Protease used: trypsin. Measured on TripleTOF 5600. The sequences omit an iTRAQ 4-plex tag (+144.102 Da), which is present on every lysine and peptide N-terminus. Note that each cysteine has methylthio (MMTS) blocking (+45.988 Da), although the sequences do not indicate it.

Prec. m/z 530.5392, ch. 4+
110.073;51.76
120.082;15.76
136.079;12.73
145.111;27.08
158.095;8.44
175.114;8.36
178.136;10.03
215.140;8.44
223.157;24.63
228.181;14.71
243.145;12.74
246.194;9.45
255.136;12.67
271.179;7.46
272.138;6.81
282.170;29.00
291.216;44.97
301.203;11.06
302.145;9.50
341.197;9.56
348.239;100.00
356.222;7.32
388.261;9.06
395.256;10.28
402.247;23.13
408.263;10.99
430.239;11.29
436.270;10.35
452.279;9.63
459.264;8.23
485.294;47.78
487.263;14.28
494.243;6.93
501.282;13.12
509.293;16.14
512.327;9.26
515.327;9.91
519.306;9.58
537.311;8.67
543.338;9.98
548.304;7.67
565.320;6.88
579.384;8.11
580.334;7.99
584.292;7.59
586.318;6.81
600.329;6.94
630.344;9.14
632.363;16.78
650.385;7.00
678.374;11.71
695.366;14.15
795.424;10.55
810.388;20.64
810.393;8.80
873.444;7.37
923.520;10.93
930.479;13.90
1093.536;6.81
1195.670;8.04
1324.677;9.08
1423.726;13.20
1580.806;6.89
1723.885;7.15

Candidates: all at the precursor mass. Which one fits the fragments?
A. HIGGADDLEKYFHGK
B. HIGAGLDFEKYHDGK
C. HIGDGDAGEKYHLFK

Option: A; peptide: HIGGADDLEKYFHGK.

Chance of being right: 0.99
Marked peaks: 110.073 [immonium H] | 120.082 [immonium F] | 145.111 [cleaved tag] | 282.170 [b1] | 291.216 [y1] | 348.239 [y2] | 395.256 [b2] | 402.247 [internal-EK] | 436.270 [internal-KY] | 452.279 [b3] | 485.294 [y3] | 509.293 [b4] | 580.334 [b5] | 632.363 [y4] | 695.366 [b6] | 795.424 [y5] | 810.388 [b7]